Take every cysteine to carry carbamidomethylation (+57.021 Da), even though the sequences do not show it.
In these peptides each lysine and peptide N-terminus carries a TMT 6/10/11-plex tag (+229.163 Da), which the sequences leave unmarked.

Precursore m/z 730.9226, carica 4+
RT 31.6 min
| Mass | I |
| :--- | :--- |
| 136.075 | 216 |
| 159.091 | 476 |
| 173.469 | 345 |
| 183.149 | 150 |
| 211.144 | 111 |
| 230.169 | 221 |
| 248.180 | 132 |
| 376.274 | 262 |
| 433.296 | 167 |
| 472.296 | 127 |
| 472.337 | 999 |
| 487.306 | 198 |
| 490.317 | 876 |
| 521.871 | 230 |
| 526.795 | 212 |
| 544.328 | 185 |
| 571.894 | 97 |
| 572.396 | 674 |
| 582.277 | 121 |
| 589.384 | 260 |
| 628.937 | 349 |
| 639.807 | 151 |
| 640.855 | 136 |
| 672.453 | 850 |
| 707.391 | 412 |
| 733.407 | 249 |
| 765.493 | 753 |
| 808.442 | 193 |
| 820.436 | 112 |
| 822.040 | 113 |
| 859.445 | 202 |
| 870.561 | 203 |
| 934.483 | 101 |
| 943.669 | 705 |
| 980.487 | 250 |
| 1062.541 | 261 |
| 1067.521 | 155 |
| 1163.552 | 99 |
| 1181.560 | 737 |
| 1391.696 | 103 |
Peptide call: SAVGYTGDSNPLWSITVPLKK (confidence 0.99)
PTMs: only the fixed ones
Monoisotopic mass: 2919.6678 Da
Precursor mass error: -2.2 ppm
Backbone bonds with an ion: 15 of 20
Protein match: Glucoamylase (CTHT_0002240, G0RZA2)
Residues: 602-622
Order taken from the database: S1-V3, G7-D8, P18-K20
Peak assignments: 376.274 = y1; 943.669 = y4; 472.337 = y4++; 521.871 = y5++; 572.396 = y6++; 628.937 = y7++; 672.453 = y8++; 765.493 = y9++; 822.040 = y10++; 870.561 = y11++; 487.306 = b3; 544.328 = b4; 707.391 = b5; 808.442 = b6; 980.487 = b8; 1067.521 = b9; 1181.560 = b10; 1391.696 = b12; 1163.552 = b10-H2O; 183.149 = int PL-CO; 211.144 = int PL; 136.075 = imm(Y); 159.091 = imm(W); 230.169 = intact tag

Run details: Sample organism: Thermochaetoides thermophila. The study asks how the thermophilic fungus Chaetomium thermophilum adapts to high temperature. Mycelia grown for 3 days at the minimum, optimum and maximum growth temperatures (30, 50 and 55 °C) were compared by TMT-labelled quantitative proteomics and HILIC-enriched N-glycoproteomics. Recorded for this sample: strain: CGMCC 3.17990; material: mycelium; medium: CCM medium; time: 3 days growth; temperature: 30, 50 and 55 °C mixed in one TMT set; fraction: 11. The protease here was trypsin. Tandem mass spectra were obtained on Q Exactive Plus by means of HCD fragmentation.